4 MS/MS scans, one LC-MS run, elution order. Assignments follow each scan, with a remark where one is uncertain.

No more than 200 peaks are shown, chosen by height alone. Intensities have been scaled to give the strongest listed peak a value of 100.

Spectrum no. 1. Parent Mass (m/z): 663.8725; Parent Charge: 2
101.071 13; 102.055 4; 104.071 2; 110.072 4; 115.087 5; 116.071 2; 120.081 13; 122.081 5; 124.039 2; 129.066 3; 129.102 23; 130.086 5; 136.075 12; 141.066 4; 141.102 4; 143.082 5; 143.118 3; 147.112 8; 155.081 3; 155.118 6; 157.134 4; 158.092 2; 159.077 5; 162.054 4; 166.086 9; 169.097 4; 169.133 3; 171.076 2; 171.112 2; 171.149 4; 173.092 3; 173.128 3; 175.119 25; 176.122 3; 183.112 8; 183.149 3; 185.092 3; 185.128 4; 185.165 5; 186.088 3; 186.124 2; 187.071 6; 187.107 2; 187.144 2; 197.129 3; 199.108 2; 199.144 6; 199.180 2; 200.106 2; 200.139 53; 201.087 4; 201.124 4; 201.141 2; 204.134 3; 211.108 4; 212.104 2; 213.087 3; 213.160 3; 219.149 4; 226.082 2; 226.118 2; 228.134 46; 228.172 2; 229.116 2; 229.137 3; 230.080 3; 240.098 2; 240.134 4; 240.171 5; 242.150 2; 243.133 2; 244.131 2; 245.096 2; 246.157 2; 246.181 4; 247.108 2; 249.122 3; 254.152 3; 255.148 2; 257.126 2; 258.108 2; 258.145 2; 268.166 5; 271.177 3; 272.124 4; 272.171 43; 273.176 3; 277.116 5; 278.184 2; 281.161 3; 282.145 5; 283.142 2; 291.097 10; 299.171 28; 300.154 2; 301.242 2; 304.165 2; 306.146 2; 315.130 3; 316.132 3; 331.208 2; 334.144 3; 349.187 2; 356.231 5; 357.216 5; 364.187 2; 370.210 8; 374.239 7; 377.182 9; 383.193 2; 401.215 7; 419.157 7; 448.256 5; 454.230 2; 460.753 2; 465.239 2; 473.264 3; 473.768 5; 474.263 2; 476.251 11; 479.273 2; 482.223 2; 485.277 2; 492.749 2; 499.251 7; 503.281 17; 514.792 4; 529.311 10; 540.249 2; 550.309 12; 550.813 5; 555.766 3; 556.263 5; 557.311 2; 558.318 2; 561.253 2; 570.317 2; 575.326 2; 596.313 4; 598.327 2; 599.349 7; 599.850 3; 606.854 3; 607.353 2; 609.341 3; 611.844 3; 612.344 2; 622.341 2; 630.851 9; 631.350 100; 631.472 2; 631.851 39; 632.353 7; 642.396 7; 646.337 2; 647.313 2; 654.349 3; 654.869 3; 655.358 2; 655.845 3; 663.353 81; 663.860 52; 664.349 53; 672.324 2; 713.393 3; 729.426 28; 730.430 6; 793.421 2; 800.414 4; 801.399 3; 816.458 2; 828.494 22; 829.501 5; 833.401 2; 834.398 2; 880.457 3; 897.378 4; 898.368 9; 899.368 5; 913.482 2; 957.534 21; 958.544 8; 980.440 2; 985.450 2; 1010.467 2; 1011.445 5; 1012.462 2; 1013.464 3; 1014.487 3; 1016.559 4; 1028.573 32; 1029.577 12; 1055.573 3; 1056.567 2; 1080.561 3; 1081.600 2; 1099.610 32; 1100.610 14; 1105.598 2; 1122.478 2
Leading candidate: NLAAEVSVK(me)EPR
ID confidence: possible
Fragment matches: {"102.06": "immonium E", "115.09": "internal AA-CO", "143.08": "internal AA", "157.13": "internal LA-CO", "158.09": "y1-NH3", "169.10": "internal VS-H2O", "173.09": "internal AE-CO", "175.12": "y1", "176.12": "y1 13C", "185.13": "internal LA", "187.11": "internal VS", "200.14": "a2", "201.09": "internal AE", "201.14": "a2 13C", "211.11": "b2-NH3", "228.13": "b2", "229.14": "b2 13C", "255.15": "y2-NH3", "271.18": "a3", "272.12": "internal AAE", "272.17": "y2", "273.18": "y2 13C", "281.16": "b3-H2O", "282.15": "b3-NH3", "299.17": "b3", "300.15": "internal AEV", "370.21": "b4", "401.22": "y3", "479.27": "y8++", "482.22": "b5-NH3", "499.25": "b5", "514.79": "y9++", "550.31": "y10++", "550.81": "y10++ 13C", "606.85": "y11++", "607.35": "y11++ 13C", "642.40": "y5", "654.87": "precursor-H2O++", "729.43": "y6", "730.43": "y6 13C", "828.49": "y7", "829.50": "y7 13C", "957.53": "y8", "958.54": "y8 13C", "1028.57": "y9", "1029.58": "y9 13C", "1055.57": "b10", "1056.57": "b10 13C", "1081.60": "y10-H2O", "1099.61": "y10", "1100.61": "y10 13C"}

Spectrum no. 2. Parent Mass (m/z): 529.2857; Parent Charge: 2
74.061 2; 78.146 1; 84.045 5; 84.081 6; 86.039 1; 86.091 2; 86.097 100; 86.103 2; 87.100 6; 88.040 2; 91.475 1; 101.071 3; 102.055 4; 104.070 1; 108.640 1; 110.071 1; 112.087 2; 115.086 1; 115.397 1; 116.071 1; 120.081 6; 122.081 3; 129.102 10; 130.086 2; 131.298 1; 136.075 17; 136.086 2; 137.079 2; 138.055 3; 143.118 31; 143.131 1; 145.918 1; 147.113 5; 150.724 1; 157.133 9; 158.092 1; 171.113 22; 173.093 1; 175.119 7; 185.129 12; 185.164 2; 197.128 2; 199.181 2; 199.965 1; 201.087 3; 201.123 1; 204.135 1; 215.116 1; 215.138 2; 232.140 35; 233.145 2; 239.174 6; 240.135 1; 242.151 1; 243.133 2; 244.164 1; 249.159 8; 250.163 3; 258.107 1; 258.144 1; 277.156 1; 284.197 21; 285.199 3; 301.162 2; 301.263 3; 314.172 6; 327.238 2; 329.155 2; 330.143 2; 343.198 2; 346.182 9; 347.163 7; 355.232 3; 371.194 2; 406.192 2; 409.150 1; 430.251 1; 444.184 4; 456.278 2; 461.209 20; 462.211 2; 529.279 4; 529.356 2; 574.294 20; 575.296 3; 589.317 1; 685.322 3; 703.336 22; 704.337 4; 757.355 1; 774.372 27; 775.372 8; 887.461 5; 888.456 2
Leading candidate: GLLAEINN(deam)GR
ID confidence: likely
Other candidates: GLLAEIN(deam)NGR [unlikely]
Fragment matches, assuming the first: {"84.05": "immonium E-H2O", "86.10": "immonium L/I", "87.10": "immonium L/I 13C", "102.06": "immonium E", "112.09": "immonium R-NH3", "143.12": "a2", "157.13": "internal LA-CO", "158.09": "y1-NH3", "171.11": "b2", "173.09": "internal AE-CO", "175.12": "y1", "185.13": "internal LA", "201.09": "internal AE", "215.12": "y2-NH3", "215.14": "internal EI-CO", "232.14": "y2", "233.15": "y2 13C", "243.13": "internal EI", "284.20": "b3", "285.20": "b3 13C", "314.17": "internal LAE", "327.24": "a4", "329.16": "y3-H2O", "330.14": "y3-NH3", "347.16": "y3", "355.23": "b4", "444.18": "y4-NH3", "461.21": "y4", "462.21": "y4 13C", "574.29": "y5", "575.30": "y5 13C", "685.32": "y6-H2O", "703.34": "y6", "704.34": "y6 13C", "774.37": "y7", "775.37": "y7 13C", "887.46": "y8"}

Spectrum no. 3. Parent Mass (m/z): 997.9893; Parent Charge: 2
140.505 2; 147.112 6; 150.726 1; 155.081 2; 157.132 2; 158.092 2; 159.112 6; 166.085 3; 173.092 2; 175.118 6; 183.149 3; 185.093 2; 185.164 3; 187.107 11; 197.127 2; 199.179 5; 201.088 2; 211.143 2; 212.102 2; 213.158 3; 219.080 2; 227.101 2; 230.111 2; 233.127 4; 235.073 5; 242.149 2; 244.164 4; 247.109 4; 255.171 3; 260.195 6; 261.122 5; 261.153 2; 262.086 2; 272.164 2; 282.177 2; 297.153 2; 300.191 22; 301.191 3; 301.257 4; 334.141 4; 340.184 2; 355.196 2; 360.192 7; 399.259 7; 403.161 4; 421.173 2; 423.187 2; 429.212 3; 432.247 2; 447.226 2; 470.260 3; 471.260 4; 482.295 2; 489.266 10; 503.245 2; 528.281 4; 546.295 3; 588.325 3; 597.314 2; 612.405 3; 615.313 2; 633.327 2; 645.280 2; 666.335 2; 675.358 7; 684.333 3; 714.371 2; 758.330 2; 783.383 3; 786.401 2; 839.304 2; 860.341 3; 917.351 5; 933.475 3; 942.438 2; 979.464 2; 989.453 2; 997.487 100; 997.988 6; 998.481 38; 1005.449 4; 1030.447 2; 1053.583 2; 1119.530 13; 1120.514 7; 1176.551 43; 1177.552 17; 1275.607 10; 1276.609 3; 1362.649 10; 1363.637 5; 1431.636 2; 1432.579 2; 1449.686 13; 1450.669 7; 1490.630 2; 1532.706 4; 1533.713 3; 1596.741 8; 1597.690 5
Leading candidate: SVLVM(ox)SSVGPW(diox)ESVGGDIK
ID confidence: probable
Precursor error: -1.3 ppm
Fragment matches: {"147.11": "y1", "155.08": "internal GP", "159.11": "a2", "185.16": "internal VL-CO", "187.11": "b2", "213.16": "internal VL", "235.07": "internal M(ox)S", "247.11": "internal VM(ox)", "260.20": "y2", "282.18": "b3-H2O", "300.19": "b3", "301.19": "b3 13C", "334.14": "internal VM(ox)S", "360.19": "internal LVM(ox)", "399.26": "b4", "421.17": "internal VM(ox)SS", "432.25": "y4", "447.23": "internal LVM(ox)S", "471.26": "y5-H2O", "482.30": "b5-CH4SO", "489.27": "y5", "528.28": "b5-H2O", "546.30": "b5", "615.31": "b6-H2O", "633.33": "b6", "786.40": "y8-H2O", "997.99": "precursor++", "1005.45": "y9-NH3", "1119.53": "y10", "1176.55": "y11", "1177.55": "y11 13C", "1275.61": "y12", "1276.61": "y12 13C", "1362.65": "y13", "1449.69": "y14"}

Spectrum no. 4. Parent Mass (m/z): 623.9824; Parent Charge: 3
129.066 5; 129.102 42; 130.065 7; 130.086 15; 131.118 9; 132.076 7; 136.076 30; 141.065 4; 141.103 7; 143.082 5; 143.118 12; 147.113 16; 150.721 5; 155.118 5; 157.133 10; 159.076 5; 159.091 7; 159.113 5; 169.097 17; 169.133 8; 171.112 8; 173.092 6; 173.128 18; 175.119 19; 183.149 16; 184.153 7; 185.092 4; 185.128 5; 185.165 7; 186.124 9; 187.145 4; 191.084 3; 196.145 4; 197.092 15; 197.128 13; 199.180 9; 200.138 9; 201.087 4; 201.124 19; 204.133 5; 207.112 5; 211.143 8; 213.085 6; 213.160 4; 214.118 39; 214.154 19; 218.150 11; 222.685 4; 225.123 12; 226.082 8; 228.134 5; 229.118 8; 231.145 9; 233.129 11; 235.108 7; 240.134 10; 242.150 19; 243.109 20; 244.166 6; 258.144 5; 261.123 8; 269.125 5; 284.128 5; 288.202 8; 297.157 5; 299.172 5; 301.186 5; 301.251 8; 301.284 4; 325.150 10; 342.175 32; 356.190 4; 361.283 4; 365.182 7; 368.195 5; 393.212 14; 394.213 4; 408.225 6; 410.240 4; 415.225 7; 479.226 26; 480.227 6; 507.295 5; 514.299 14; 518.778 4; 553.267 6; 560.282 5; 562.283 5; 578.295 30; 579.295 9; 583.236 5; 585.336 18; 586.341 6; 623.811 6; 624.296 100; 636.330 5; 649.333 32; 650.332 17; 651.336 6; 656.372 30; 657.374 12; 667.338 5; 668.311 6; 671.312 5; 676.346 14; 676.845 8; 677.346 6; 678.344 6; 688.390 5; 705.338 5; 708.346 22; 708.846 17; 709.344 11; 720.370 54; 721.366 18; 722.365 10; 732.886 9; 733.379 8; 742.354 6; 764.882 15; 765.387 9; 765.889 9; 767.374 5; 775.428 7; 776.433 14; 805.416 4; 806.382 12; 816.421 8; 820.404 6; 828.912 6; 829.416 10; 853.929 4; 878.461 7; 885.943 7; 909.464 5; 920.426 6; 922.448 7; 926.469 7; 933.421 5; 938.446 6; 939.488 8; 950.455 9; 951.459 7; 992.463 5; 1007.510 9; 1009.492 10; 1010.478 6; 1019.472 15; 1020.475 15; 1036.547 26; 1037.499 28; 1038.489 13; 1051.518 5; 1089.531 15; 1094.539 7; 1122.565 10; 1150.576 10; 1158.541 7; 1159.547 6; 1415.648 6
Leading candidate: VNQIGSISESIAAVNM(ox)AK, carrying a sodium ion in place of a proton (+21.982 Da) at an undetermined site
ID confidence: probable
Fragment matches: {"129.10": "y1-H2O", "130.09": "y1-NH3", "147.11": "y1", "186.12": "a2", "197.09": "b2-NH3", "200.14": "y2-H2O", "201.12": "y2-NH3", "214.12": "b2", "218.15": "y2", "240.13": "internal IGS-H2O", "242.15": "internal AAV", "258.14": "internal IGS", "299.17": "internal QIG", "301.19": "y3-CH4SO", "325.15": "b3-NH3", "342.18": "b3", "356.19": "internal NQI", "365.18": "y3", "479.23": "y4", "480.23": "y4 13C", "514.30": "y5-CH4SO", "578.30": "y5", "579.30": "y5 13C", "585.34": "y6-CH4SO", "586.34": "y6-CH4SO 13C", "649.33": "y6", "650.33": "y6 13C", "651.34": "y6 13C2", "656.37": "y7-CH4SO", "657.37": "y7-CH4SO 13C", "671.31": "y13-NH3++", "676.35": "y14-CH4SO++", "676.85": "y14-CH4SO++ 13C", "677.35": "y14-CH4SO++ 13C2", "708.35": "y14++", "708.85": "y14++ 13C", "709.34": "y14++ 13C2", "720.37": "y7", "732.89": "y15-CH4SO++", "764.88": "y15++", "765.39": "y15++ 13C", "765.89": "y15++ 13C2", "816.42": "y8-NH3", "820.40": "y16-NH3++", "828.91": "y16++", "829.42": "y16++ 13C", "885.94": "y17++", "933.42": "b9-NH3", "950.46": "b9", "951.46": "b9 13C", "1007.51": "y10-CH4SO", "1009.49": "a10", "1019.47": "b10-H2O", "1020.48": "b10-NH3", "1037.50": "b10", "1094.54": "y11-CH4SO", "1150.58": "b11", "1158.54": "y11", "1159.55": "y11 13C"}

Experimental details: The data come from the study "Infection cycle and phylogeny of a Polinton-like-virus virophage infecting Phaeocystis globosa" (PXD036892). The sample: method: Q Exactive HF. The peptides result from digestion with trypsin. Spectra were acquired by HCD fragmentation.